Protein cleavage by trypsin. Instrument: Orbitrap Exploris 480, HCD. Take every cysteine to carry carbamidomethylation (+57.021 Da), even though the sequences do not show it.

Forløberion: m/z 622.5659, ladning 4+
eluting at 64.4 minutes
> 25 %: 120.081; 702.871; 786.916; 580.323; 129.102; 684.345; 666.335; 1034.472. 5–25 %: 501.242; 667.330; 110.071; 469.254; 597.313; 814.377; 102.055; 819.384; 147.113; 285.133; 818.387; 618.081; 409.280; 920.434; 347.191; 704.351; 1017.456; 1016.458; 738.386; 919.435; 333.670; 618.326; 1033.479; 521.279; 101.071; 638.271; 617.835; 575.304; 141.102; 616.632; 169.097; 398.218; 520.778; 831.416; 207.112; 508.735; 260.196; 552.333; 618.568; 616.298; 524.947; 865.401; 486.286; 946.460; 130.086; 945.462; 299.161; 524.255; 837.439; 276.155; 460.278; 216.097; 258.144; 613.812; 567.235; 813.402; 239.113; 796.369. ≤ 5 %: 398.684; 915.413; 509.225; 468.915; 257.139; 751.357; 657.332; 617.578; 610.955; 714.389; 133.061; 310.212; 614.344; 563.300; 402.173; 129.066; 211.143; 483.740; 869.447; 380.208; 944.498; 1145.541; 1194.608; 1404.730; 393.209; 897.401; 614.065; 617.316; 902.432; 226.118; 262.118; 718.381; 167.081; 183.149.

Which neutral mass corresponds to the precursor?
2486.234 Da, the result of (m/z minus 1.00728) times 4.

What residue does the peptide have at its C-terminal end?
Lysine, symbol K.

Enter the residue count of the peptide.
21 residues long.

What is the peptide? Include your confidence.
HTYVPSETPAPLVEYREEELK, probability 0.99

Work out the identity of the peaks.
E immonium = 102.06, H immonium = 110.07, y1-H2O = 129.10, y1-NH3 = 130.09, y1 = 147.11, b2 = 239.11, y2 = 260.20, internal PLV = 310.21, y6-H2O++ = 393.21, b7-H2O++ = 398.68, b3 = 402.17, y11+++ = 468.92, y7++ = 483.74, b4 = 501.24, y13+++ = 524.95, b17+++ = 657.33, y11++ = 702.87, y12++ = 738.39, y13++ = 786.92, b7-H2O = 796.37, b7 = 814.38, y14++ = 837.44, b8-H2O = 897.40, b8 = 915.41, y16++ = 945.46, y9 = 1194.61, y11 = 1404.73

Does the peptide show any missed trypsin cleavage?
Missed cleavages: 1; C-terminal to R16.

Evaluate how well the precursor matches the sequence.
Theoretical m/z 622.5655; mass error +0.6 ppm.

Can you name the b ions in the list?
b2, b3, b4, b7, b8 and b17.

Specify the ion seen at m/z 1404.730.
The peak at m/z 1404.730 is y11: the last 11 residues (PLVEYREEELK), charge 1+.